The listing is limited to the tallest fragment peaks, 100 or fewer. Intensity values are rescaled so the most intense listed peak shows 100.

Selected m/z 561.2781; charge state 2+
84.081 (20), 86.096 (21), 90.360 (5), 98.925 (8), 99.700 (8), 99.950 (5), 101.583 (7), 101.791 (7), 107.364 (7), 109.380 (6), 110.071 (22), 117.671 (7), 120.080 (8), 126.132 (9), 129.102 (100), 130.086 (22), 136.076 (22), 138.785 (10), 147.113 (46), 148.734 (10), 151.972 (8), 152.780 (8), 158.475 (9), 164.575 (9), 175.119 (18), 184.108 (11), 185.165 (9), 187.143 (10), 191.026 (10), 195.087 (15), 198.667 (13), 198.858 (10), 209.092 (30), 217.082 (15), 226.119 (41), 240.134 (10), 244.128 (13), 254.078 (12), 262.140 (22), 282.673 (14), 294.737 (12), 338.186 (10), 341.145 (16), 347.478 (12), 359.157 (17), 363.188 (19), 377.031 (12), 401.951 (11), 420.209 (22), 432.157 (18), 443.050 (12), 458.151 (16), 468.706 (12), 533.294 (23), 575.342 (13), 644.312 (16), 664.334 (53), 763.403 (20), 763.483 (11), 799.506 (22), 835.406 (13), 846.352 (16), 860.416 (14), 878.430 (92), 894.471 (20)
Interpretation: DKDVMLGTDK - confident
Modifications: none
Molecular formula: C46H80N12O18S
Theoretical neutral mass: 1120.5434 Da
Intensity explained: 49%
Precursor neutral mass: 1120.542 Da
Stretches of unproven order: D1-K2
Explained peaks: y1 = 147.113, y2 = 262.140, y3 = 363.188, y4 = 420.209, y5 = 533.294, y6 = 664.334, y7 = 763.403, y8 = 878.430, b2 = 244.128, b3 = 359.157, b8 = 860.416, y1-H2O = 129.102, y1-NH3 = 130.086, b2-H2O = 226.119, b3-H2O = 341.145, imm(K-NH3) = 84.081, imm(L/I) = 86.096

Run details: Sample: Prevotella intermedia ATCC 25611 = DSM 20706. Experimental condition: strain: ATCC 25611; medium: brain-heart infusion and tryptic soy broth with hemin, vitamin K and cysteine; time: 24 h growth. Proteolysis was carried out with trypsin. Note that the instrument was Orbitrap Fusion Lumos.